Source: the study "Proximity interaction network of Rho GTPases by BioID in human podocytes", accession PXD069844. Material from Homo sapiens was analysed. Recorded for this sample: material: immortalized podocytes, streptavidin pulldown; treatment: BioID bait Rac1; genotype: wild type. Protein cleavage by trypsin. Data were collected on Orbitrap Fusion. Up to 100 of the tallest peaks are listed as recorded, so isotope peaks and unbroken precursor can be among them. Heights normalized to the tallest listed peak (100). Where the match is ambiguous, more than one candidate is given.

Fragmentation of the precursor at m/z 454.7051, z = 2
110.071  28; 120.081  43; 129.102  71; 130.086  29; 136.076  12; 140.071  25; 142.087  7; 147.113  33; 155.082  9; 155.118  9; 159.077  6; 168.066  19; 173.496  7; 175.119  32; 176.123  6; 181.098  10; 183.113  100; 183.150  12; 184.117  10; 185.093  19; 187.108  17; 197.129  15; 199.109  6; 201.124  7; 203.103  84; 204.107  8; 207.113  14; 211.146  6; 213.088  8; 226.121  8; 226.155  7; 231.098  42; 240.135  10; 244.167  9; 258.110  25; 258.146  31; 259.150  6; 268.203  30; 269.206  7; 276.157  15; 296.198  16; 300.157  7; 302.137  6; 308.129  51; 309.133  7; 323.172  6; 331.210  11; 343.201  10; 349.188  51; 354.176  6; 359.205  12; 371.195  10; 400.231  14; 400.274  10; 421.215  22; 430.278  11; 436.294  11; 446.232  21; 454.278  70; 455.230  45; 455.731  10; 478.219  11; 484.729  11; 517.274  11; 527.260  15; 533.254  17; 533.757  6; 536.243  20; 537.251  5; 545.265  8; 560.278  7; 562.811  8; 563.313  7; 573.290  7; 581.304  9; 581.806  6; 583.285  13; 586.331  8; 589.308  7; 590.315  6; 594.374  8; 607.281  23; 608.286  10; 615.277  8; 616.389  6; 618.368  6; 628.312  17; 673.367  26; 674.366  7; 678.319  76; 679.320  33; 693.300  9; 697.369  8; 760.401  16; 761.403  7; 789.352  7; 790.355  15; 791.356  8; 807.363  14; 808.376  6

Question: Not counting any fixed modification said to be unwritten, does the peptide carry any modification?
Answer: Yes, the peptide is modified: carboxymethylation on C7.

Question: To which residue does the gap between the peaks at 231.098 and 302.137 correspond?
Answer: The separation is 71.039, consistent with alanine (A) at residue mass 71.037.

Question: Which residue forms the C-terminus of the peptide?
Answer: Lysine, written K.

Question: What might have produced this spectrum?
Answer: TEAADLC[+58.0055]K - firm, 99%

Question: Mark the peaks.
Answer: 203.103 is a2; 678.319 is y6; 129.102 is y1-H2O; 308.129 is y2; 231.098 is b2; 679.320 is y6 M+1; 147.113 is y1; 130.086 is y1-NH3; 258.110 is int. AAD; 607.281 is y5; 421.215 is y3; 536.243 is y4; 807.363 is y7; 608.286 is y5 M+1; 371.195 is int. AADL; 213.088 is b2-H2O; 204.107 is a2 M+1; 789.352 is y7-H2O; 300.157 is int. ADL; 309.133 is y2 M+1; 302.137 is b3; 537.251 is y4 M+1

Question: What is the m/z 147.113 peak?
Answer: The peak at m/z 147.113 is y1: the last residue (K), charge 1+.

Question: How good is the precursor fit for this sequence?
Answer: m/z calculated: 454.7051. Resulting error: -0.1 ppm.

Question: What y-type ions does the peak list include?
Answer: y1, y2, y3, y4, y5, y6 and y7.

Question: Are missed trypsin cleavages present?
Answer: Missed sites: 0.